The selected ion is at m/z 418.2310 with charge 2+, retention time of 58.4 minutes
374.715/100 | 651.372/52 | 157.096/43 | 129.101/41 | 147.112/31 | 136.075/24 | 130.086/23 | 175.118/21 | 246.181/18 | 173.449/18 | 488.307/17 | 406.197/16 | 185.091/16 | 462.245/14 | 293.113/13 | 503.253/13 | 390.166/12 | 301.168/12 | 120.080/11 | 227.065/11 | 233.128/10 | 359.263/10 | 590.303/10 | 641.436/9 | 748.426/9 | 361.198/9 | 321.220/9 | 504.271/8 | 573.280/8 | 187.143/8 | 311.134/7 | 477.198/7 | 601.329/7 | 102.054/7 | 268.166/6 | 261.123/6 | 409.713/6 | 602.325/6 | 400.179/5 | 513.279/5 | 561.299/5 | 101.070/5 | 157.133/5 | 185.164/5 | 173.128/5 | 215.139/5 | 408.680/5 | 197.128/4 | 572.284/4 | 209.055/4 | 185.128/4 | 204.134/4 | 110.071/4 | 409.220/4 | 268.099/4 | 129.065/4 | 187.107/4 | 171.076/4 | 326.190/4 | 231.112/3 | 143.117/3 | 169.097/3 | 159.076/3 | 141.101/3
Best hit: SPYEIVK [possible, 50%]; or SPYELVK [possible, 50%]
Leucine and isoleucine cannot be told apart here.
Ions assigned, taking the likeliest candidate:
| m/z | ion |
|---|---|
| 102.054 | imm. E |
| 129.101 | y(1)-18 |
| 130.086 | y(1)-17 |
| 136.075 | imm. Y |
| 147.112 | y(1) |
| 157.096 | a(2) |
| 185.091 | b(2) |
| 233.128 | internal PY-28 |
| 246.181 | y(2) |
| 261.123 | internal PY |
| 293.113 | internal YE |
| 326.190 | y(5)(2+) |
| 359.263 | y(3) |
| 374.715 | y(6)(2+) |
| 390.166 | internal PYE |
| 406.197 | internal YEI |
| 409.220 | p-18(2+) |
| 409.713 | p-17(2+) |
| 477.198 | b(4) |
| 488.307 | y(4) |
| 503.253 | internal PYEI |
| 651.372 | y(5) |
| 748.426 | y(6) |

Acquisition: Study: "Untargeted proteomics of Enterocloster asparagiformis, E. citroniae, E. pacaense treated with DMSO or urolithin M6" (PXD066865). Recorded for this sample: material: cell lysate; treatment: vehicle (DMSO); time: 4 h. Enzymatic digestion was performed using trypsin. The instrument used was Orbitrap Fusion.